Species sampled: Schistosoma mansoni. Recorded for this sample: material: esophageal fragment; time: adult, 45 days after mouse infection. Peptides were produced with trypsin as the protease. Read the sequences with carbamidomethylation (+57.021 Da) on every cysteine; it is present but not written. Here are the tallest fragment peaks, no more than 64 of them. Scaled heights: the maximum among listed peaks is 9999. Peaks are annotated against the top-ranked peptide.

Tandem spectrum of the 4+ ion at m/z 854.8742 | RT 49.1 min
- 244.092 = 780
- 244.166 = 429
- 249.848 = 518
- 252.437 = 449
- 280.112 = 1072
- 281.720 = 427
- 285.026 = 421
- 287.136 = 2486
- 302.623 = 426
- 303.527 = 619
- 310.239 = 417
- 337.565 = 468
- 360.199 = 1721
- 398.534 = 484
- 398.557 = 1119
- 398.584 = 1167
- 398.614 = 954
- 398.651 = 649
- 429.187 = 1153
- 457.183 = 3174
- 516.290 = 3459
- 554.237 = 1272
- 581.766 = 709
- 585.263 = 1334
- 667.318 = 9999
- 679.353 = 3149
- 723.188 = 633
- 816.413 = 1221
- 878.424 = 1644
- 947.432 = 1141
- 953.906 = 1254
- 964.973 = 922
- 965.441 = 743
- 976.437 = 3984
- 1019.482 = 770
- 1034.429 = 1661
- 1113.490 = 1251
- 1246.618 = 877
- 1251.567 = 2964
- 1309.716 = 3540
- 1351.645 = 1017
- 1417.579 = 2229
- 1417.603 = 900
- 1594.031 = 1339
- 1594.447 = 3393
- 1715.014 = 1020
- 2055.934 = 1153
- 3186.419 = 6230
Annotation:
- internal NE, 244.09
- internal TNA, 287.14
- y3, 360.20
- a4, 429.19
- b4, 457.18
- y5, 516.29
- b5, 554.24
- b11-H2O^2+, 581.77
- internal PNSTNA, 585.26
- b6, 667.32
- y6, 679.35
- y7, 816.41
- b8, 878.42
- b9-H2O, 947.43
- y16^2+, 953.91
- b9, 965.44
- y8, 976.44
- y9, 1113.49
- b12, 1251.57
- y12, 1417.58
Peptide candidates:
- N[Deamidated]GFHPIPNSTNAVCFVNEGSCHCHYGVGQR, probability 0.90
Molecular formula: C144H210N46O46S3 | Share of listed intensity explained: 58% | Backbone bonds with an ion: 14 of 29 | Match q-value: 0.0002 | Source protein: Uncharacterized protein (A0A5K4FAK2) | Protein's organism: Schistosoma mansoni | Measured neutral mass: 3415.468 Da | Residues the ladder does not order: N1-H4, P7-N8, T10-A12, V13-C14, F15-E18, G19-C21, G26-V27, G28-R30